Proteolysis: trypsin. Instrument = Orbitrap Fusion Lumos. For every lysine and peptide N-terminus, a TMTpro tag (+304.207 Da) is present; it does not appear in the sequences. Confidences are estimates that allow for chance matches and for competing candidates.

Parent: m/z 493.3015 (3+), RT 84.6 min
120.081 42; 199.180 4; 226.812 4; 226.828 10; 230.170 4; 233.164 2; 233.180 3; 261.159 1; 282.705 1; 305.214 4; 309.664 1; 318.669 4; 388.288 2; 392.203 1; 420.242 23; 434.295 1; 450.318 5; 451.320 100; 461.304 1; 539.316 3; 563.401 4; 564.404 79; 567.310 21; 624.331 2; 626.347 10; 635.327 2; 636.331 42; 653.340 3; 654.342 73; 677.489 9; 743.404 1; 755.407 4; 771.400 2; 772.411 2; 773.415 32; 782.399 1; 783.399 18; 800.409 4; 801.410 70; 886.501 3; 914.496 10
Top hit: DFSFIIK, 99%
Precursor mass error: -0.7 ppm
Bonds covered: 6 of 6
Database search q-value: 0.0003
Precursor neutral mass: 1476.883 Da
Order taken from the database: none
Fragment ions: 120.08 imm. F, 233.16 internal FI-CO, 261.16 internal FI, 282.71 y2²⁺, 305.21 tag ion, 420.24 b1, 434.30 y1-NH3, 451.32 y1, 539.32 a2, 564.40 y2, 567.31 b2, 626.35 a3, 636.33 b3-H2O, 654.34 b3, 677.49 y3, 773.42 a4, 783.40 b4-H2O, 801.41 b4, 886.50 a5, 914.50 b5